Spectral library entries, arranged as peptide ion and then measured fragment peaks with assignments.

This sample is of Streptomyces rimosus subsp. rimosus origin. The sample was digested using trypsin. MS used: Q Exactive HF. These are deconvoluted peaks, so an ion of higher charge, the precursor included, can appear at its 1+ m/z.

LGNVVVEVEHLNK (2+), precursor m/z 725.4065
1. 110.072 / 12 = immonium H
2. 120.081 / 6
3. 129.103 / 8 = y(1)-H2O
4. 136.076 / 9
5. 143.118 / 7 = a(2)
6. 147.113 / 7 = y(1)
7. 171.113 / 15 = b(2)
8. 171.149 / 7 = internal-VV-CO
9. 172.072 / 9 = internal-GN
10. 175.119 / 9
11. 186.124 / 18 = internal-NV-CO
12. 199.144 / 9 = internal-VV
13. 214.119 / 10 = internal-NV
14. 226.119 / 5
15. 231.097 / 8
16. 243.147 / 5 = y(2)-H2O
17. 251.151 / 5 = internal-HL
18. 261.156 / 13 = y(2)
19. 271.140 / 21 = internal-GNV
20. 285.156 / 95 = b(3)
21. 302.134 / 5
22. 312.119 / 6
23. 313.186 / 5 = internal-NVV
24. 325.189 / 9
25. 330.130 / 9
26. 339.203 / 22
27. 353.181 / 9
28. 356.230 / 58 = y(3)-H2O
29. 370.209 / 12 = y(6)++
30. 374.240 / 9 = y(3)
31. 384.226 / 36 = b(4)
32. 438.272 / 23
33. 455.298 / 10 = a(5)
34. 466.268 / 12 = b(5)-NH3
35. 483.294 / 11 = b(5)
36. 495.217 / 6 = internal-EVEH
37. 511.301 / 34 = y(4)
38. 594.290 / 14
39. 608.304 / 9
40. 640.344 / 17 = y(5)
41. 693.358 / 13
42. 707.373 / 19
43. 739.412 / 20 = y(6)
44. 790.448 / 5
45. 806.442 / 14
46. 821.419 / 5
47. 850.444 / 7 = y(7)-H2O
48. 868.453 / 39 = y(7)
49. 872.458 / 8
50. 873.460 / 8
51. 892.411 / 5
52. 905.481 / 11
53. 920.488 / 8
54. 950.504 / 6 = y(8)-NH3
55. 967.522 / 100 = y(8)
56. 1016.577 / 12
57. 1018.569 / 6
58. 1019.540 / 5
59. 1020.531 / 6
60. 1048.574 / 10 = y(9)-H2O
61. 1066.590 / 89 = y(9)
62. 1076.581 / 9 = b(10)
63. 1146.617 / 8
64. 1165.661 / 11 = y(10)
Chance of being right: 99%

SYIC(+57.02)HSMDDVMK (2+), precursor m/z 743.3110
1. 104.054 / 26 = immonium M
2. 110.072 / 70 = immonium H
3. 129.103 / 43 = y(1)-H2O
4. 130.087 / 32 = y(1)-NH3
5. 133.044 / 11 = immonium C(cam)
6. 136.076 / 28 = immonium Y
7. 147.113 / 59 = y(1)
8. 172.109 / 41
9. 175.120 / 14
10. 200.104 / 46
11. 223.108 / 75 = a(2)
12. 251.103 / 69 = b(2)
13. 271.141 / 18
14. 278.154 / 45 = y(2)
15. 298.098 / 18 = internal-C(+57.02)H
16. 303.180 / 7
17. 315.131 / 12
18. 359.195 / 12
19. 364.188 / 15 = b(3)
20. 377.223 / 15 = y(3)
21. 400.181 / 8
22. 428.215 / 6
23. 450.214 / 15
24. 472.704 / 6 = y(8)-H2O++
25. 492.251 / 13 = y(4)
26. 497.203 / 10
27. 514.228 / 24
28. 548.308 / 7
29. 565.238 / 7
30. 582.293 / 7
31. 586.193 / 11
32. 600.307 / 8
33. 607.278 / 6 = y(5)
34. 618.259 / 8
35. 627.312 / 30
36. 633.283 / 7 = a(5)
37. 636.276 / 16
38. 661.279 / 10 = b(5)
39. 685.266 / 9
40. 734.342 / 6
41. 738.315 / 10 = y(6)
42. 746.228 / 16
43. 746.407 / 100
44. 748.308 / 9 = b(6)
45. 773.342 / 8
46. 793.426 / 12
47. 825.350 / 42 = y(7)
48. 845.292 / 14
49. 859.318 / 11
50. 859.496 / 42
51. 944.402 / 13 = y(8)-H2O
52. 956.486 / 6
53. 962.411 / 54 = y(8)
54. 972.576 / 8
55. 994.379 / 9 = b(8)
56. 1086.620 / 13
57. 1104.427 / 6 = y(9)-H2O
58. 1109.407 / 52 = b(9)
59. 1122.440 / 61 = y(9)
60. 1208.483 / 18 = b(10)
61. 1215.660 / 6
62. 1235.530 / 14 = y(10)
63. 1286.700 / 9
64. 1364.666 / 15
Chance of being right: 99%

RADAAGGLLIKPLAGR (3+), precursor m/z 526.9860
1. 110.072 / 15
2. 120.081 / 6
3. 129.103 / 49
4. 136.076 / 3
5. 147.113 / 3
6. 157.134 / 2
7. 158.092 / 2 = y(1)-NH3
8. 159.091 / 3
9. 169.097 / 3
10. 175.120 / 8 = y(1)
11. 183.150 / 3 = internal-PL-CO
12. 197.129 / 2
13. 199.181 / 2
14. 209.104 / 3
15. 211.145 / 3 = internal-PL
16. 215.139 / 2
17. 226.119 / 3
18. 233.165 / 5
19. 242.187 / 4 = internal-IK
20. 261.160 / 3
21. 268.166 / 2
22. 282.181 / 3 = internal-PLA
23. 286.150 / 2 = y(3)-NH3
24. 298.097 / 5
25. 303.178 / 5 = y(3)
26. 304.104 / 2
27. 312.696 / 2 = y(6)-NH3++
28. 323.174 / 2
29. 332.193 / 2
30. 343.173 / 3 = b(3)
31. 395.114 / 6
32. 398.204 / 13
33. 413.124 / 13
34. 416.262 / 4 = y(4)
35. 429.248 / 12
36. 482.281 / 2
37. 496.292 / 3 = y(5)-NH3
38. 498.213 / 4
39. 508.289 / 10
40. 513.316 / 100 = y(5)
41. 542.270 / 3 = b(6)
42. 562.299 / 2
43. 599.291 / 28 = b(7)
44. 610.368 / 2
45. 641.411 / 35 = y(6)
46. 677.320 / 2
47. 678.322 / 3
48. 684.379 / 12 = a(8)
49. 695.356 / 2
50. 704.360 / 3
51. 706.369 / 2
52. 712.375 / 41 = b(8)
53. 730.389 / 2
54. 737.448 / 3
55. 754.495 / 21 = y(7)
56. 790.407 / 2
57. 791.409 / 6
58. 797.466 / 16 = a(9)
59. 825.460 / 41 = b(9)
60. 867.580 / 6 = y(8)
61. 910.548 / 19 = a(10)
62. 938.547 / 16 = b(10)
63. 1066.650 / 3 = b(11)
64. 1561.928 / 2
Chance of being right: 99%

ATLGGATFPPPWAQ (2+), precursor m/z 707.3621
1. 98.061 / 5
2. 101.072 / 7 = immonium Q
3. 110.072 / 5
4. 120.081 / 12 = immonium F
5. 126.056 / 9
6. 129.103 / 6
7. 130.050 / 54 = y(1)-NH3
8. 130.065 / 21
9. 136.076 / 8
10. 147.077 / 93 = y(1)
11. 147.113 / 5
12. 155.082 / 5 = b(2)-H2O
13. 159.092 / 10 = immonium W
14. 167.118 / 5 = internal-PP-CO
15. 169.134 / 5
16. 173.093 / 12 = b(2)
17. 173.129 / 15
18. 175.120 / 5
19. 187.072 / 5
20. 195.113 / 12 = internal-PP
21. 197.129 / 7
22. 201.088 / 20 = y(2)-NH3
23. 201.124 / 11
24. 214.155 / 5
25. 218.114 / 57 = y(2)
26. 256.147 / 13 = internal-PW-CO
27. 268.166 / 13 = b(3)-H2O
28. 269.125 / 9
29. 284.140 / 25 = internal-PW
30. 302.151 / 5
31. 309.193 / 5
32. 343.199 / 5 = b(4)
33. 353.197 / 6
34. 355.176 / 16 = internal-PWA
35. 381.193 / 10 = internal-PPW
36. 382.210 / 14 = b(5)-H2O
37. 400.217 / 6 = b(5)
38. 404.194 / 5 = y(3)
39. 416.194 / 5
40. 450.251 / 28
41. 452.234 / 19
42. 465.247 / 5
43. 471.256 / 5 = b(6)
44. 478.247 / 38 = internal-PPPW
45. 483.259 / 7
46. 501.248 / 28 = y(4)
47. 521.289 / 12
48. 529.279 / 7
49. 536.285 / 6
50. 549.284 / 32 = internal-PPPWA
51. 554.295 / 12 = b(7)-H2O
52. 598.300 / 80 = y(5)
53. 606.317 / 5
54. 612.316 / 6
55. 630.328 / 6
56. 683.353 / 11
57. 695.353 / 100 = y(6)
58. 701.363 / 21 = b(8)-H2O
59. 703.377 / 23
60. 719.375 / 22 = b(8)
61. 798.419 / 6 = b(9)-H2O
62. 816.426 / 35 = b(9)
63. 842.422 / 5 = y(7)
64. 913.482 / 7 = b(10)
Chance of being right: 99%

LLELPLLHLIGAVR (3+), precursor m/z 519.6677
1. 110.072 / 29 = immonium H
2. 120.081 / 6
3. 129.103 / 10
4. 136.076 / 36
5. 147.113 / 9
6. 157.097 / 6
7. 158.092 / 3 = y(1)-NH3
8. 159.076 / 9
9. 159.091 / 7
10. 175.120 / 16 = y(1)
11. 183.150 / 17 = internal-LP-CO
12. 191.093 / 6
13. 193.097 / 3
14. 197.128 / 4
15. 199.181 / 58 = a(2)
16. 211.144 / 26 = internal-LP
17. 212.165 / 12
18. 215.140 / 20 = internal-LE-CO
19. 223.156 / 8 = internal-LH-CO
20. 226.118 / 3
21. 227.176 / 25 = b(2)
22. 232.140 / 3
23. 243.135 / 16 = internal-LE
24. 251.151 / 15 = internal-LH
25. 262.141 / 23
26. 274.189 / 3 = y(2)
27. 276.168 / 13
28. 291.146 / 10
29. 303.177 / 5
30. 324.230 / 10 = internal-LPL
31. 339.239 / 5
32. 340.188 / 4 = internal-ELP
33. 348.165 / 3
34. 356.220 / 9 = b(3)
35. 361.209 / 7
36. 364.234 / 4 = internal-LLH
37. 373.171 / 7
38. 402.248 / 12 = y(4)
39. 407.267 / 3
40. 423.204 / 3
41. 439.785 / 8 = y(8)++
42. 444.252 / 4
43. 453.274 / 3 = internal-LELP
44. 461.286 / 7 = internal-PLLH
45. 501.320 / 5
46. 502.239 / 3
47. 515.332 / 26 = y(5)
48. 533.272 / 5
49. 536.283 / 5
50. 574.374 / 6 = internal-PLLHL
51. 596.346 / 3
52. 604.306 / 19
53. 628.415 / 32 = y(6)
54. 719.333 / 26
55. 738.341 / 3
56. 765.475 / 81 = y(7)
57. 878.558 / 24 = y(8)
58. 882.397 / 10
59. 924.405 / 15
60. 939.420 / 33
61. 991.648 / 9 = y(9)
62. 1088.698 / 100 = y(10)
63. 1201.786 / 7 = y(11)
64. 1312.812 / 3 = y(12)-H2O
Chance of being right: 99%

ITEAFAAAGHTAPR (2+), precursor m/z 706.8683
1. 101.071 / 3
2. 102.056 / 4 = immonium E
3. 106.045 / 2
4. 110.072 / 12 = immonium H
5. 120.081 / 4 = immonium F
6. 129.103 / 8
7. 147.113 / 6
8. 157.134 / 2
9. 169.133 / 4
10. 175.120 / 16 = y(1)
11. 185.129 / 3
12. 187.145 / 23 = a(2)
13. 191.079 / 3
14. 197.129 / 11 = b(2)-H2O
15. 201.087 / 3 = internal-EA
16. 203.103 / 4 = internal-TE-CO
17. 215.140 / 12 = b(2)
18. 231.098 / 5 = internal-TE
19. 232.076 / 3
20. 245.132 / 3
21. 248.162 / 7
22. 261.158 / 5
23. 268.166 / 4
24. 272.172 / 4 = y(2)
25. 290.154 / 2
26. 302.099 / 3
27. 302.135 / 6 = internal-TEA
28. 312.179 / 16
29. 326.173 / 8 = b(3)-H2O
30. 328.171 / 6
31. 344.184 / 4 = b(3)
32. 346.180 / 9
33. 361.246 / 3
34. 373.208 / 4
35. 376.183 / 3
36. 441.252 / 2
37. 448.733 / 4
38. 462.294 / 5
39. 502.232 / 2
40. 516.779 / 2
41. 523.252 / 3
42. 581.318 / 3 = y(5)
43. 591.275 / 2
44. 611.327 / 2
45. 629.315 / 11
46. 638.341 / 12 = y(6)
47. 673.326 / 5
48. 688.354 / 5
49. 697.879 / 5
50. 698.363 / 4 = prec-NH3++
51. 709.376 / 15 = y(7)
52. 780.414 / 21 = y(8)
53. 851.451 / 26 = y(9)
54. 896.461 / 20
55. 930.410 / 5
56. 961.508 / 4
57. 998.518 / 22 = y(10)
58. 1032.543 / 2
59. 1069.559 / 11 = y(11)
60. 1082.503 / 2
61. 1086.570 / 3
62. 1197.550 / 5
63. 1198.583 / 14
64. 1412.770 / 100
Chance of being right: 99%